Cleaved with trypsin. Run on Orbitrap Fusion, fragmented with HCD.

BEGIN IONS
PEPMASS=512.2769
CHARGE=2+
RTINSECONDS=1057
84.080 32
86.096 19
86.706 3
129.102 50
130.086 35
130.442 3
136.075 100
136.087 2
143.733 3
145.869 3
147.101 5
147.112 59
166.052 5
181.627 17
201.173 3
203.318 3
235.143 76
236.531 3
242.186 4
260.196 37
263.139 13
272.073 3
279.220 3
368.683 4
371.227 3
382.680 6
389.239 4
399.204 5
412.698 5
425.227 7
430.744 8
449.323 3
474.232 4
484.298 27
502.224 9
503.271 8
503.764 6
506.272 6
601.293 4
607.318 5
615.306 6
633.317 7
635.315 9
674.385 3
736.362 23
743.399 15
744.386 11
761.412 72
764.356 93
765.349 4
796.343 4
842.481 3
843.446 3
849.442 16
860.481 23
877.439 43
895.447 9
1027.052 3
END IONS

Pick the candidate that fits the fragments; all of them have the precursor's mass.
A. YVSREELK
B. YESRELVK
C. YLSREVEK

Candidate A: YVSREELK. Matches among the b and y ions: 13 for A, 4 for B and 4 for C.

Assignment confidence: 99%
Marked peaks: 84.080 = imm. K-NH3 | 86.096 = imm. L/I | 129.102 = y1-H2O | 130.086 = y1-NH3 | 136.075 = imm. Y | 147.112 = y1 | 235.143 = a2 | 242.186 = y2-H2O | 260.196 = y2 | 263.139 = b2 | 371.227 = y3-H2O | 382.680 = b6++ | 389.239 = y3 | 430.744 = y7++ | 502.224 = int. SREE | 503.271 = p-H2O++ | 503.764 = p-NH3++ | 506.272 = b4 | 607.318 = a5 | 635.315 = b5 | 674.385 = y5 | 736.362 = a6 | 743.399 = y6-H2O | 744.386 = y6-NH3 | 761.412 = y6 | 764.356 = b6 | 843.446 = y7-NH3 | 849.442 = a7 | 860.481 = y7 | 877.439 = b7